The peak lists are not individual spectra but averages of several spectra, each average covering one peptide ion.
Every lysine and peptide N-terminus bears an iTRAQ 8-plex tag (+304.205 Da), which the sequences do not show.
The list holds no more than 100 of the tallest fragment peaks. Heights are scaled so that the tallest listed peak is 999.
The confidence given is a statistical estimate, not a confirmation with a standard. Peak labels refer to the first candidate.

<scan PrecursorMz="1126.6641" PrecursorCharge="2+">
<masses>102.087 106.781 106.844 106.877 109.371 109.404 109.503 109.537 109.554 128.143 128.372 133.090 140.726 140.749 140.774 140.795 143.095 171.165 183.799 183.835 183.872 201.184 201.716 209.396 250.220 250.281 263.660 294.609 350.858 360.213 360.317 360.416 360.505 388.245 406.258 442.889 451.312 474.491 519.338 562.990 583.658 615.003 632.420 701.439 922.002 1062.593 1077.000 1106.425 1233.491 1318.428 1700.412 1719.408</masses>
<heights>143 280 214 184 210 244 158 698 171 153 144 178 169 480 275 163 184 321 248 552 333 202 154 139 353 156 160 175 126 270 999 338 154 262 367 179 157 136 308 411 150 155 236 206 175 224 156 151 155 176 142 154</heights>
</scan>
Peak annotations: 451.312 -> y1 | 406.258 -> b1 | 519.338 -> b2 | 632.420 -> b3 | 1062.593 -> b7 | 701.439 -> b4-H2O
Proposed sequence: TILSVEDIIDLIGDK, 0.90
Modified residues: only the fixed ones
Calculated mass: 2251.3136 Da
Intensity explained: 12%
Cleavages seen: 5 of 14
From protein: Glycerate dehydrogenase HPR, peroxisomal (HPR, Q9C9W5)
Protein positions: 48-62
Taxon: Arabidopsis thaliana
Order not fixed by the main ion series: S4-D7, I8-D14

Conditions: Source organism: Arabidopsis thaliana. MS/MS fragmentation: HCD.